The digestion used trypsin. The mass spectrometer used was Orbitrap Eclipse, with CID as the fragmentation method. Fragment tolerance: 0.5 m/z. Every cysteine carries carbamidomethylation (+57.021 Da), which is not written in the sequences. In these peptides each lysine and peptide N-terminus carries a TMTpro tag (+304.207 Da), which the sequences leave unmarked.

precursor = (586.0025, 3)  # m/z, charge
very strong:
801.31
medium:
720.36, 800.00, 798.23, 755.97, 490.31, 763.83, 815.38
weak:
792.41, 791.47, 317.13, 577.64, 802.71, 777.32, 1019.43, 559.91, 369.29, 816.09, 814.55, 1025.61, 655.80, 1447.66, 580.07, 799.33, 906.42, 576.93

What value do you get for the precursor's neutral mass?
M = (m/z − 1.00728) × 3 = 1754.986 Da.

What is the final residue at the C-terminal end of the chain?
R = arginine.

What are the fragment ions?
317.13  y3
777.32  y7
906.42  y8
1019.43  y9
490.31  b3++
720.36  b7++
755.97  b8++
791.47  b9++

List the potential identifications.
{"KLEAEMEAAR": "99%"}

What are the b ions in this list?
b3, b7, b8 and b9.

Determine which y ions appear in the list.
y3, y7, y8 and y9.